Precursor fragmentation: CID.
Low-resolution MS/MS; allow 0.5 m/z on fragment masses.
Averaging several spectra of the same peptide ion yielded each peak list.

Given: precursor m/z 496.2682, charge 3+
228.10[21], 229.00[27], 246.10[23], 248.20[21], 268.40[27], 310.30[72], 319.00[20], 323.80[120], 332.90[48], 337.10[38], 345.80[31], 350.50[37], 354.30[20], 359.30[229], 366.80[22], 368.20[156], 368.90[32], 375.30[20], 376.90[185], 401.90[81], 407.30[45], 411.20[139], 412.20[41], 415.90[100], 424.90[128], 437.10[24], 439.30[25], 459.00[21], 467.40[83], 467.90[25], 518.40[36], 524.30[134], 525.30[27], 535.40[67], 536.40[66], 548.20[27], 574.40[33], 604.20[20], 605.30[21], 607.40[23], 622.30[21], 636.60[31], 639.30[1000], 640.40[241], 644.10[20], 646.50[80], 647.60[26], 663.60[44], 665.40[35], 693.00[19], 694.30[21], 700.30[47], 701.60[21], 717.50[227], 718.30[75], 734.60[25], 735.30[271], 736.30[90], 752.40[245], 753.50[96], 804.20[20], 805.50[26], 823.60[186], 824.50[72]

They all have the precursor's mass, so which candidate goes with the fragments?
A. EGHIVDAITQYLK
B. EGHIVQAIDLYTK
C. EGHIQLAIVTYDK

Answer B: EGHIVQAIDLYTK.

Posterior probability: 99%
Peak labels: y5 639.30; b7 735.30; y6 752.40; y5 13C 640.40; b7-H2O^2+ 359.30; y6^2+ 376.90; y3 411.20; y4 524.30; b8^2+ 424.90; b6-H2O^2+ 323.80; b8-H2O^2+ 415.90; y6 13C 753.50; b7 13C 736.30; y8-H2O^2+ 467.40; y4 13C 525.30; b4 437.10; y2 248.20; y5-NH3 622.30